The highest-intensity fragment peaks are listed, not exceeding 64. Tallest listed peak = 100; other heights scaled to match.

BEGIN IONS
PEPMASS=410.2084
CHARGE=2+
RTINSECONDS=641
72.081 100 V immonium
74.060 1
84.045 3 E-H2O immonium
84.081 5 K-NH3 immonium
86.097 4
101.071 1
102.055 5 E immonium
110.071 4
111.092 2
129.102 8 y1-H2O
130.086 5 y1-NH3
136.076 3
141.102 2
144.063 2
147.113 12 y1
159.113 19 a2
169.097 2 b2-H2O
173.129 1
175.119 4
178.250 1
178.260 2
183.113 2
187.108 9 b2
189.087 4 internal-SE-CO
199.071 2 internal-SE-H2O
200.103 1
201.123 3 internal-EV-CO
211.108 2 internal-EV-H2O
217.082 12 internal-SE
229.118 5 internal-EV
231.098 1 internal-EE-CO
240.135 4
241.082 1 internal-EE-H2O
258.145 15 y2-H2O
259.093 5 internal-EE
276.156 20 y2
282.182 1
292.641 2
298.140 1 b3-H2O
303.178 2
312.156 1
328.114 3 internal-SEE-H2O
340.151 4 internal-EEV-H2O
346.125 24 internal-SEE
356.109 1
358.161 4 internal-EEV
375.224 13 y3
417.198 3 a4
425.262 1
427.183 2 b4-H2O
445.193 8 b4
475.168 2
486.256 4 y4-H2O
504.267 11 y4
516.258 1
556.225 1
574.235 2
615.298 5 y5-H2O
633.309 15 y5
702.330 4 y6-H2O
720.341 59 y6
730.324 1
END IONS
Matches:
* VSEEVEK 99%
PTMs: none | Elemental formula: C34H58N8O15 | Theoretical neutral mass: 818.4022 Da | Error: +0.1 ppm | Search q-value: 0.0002

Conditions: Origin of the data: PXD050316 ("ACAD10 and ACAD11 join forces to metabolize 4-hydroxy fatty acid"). The origin of the sample is Homo sapiens. Recorded for this sample: material: cell lysate affinity pull-down; extract: anti-HA pull-down. Digestion: trypsin. Fragmentation was carried out by HCD, with Orbitrap Fusion Lumos as the instrument.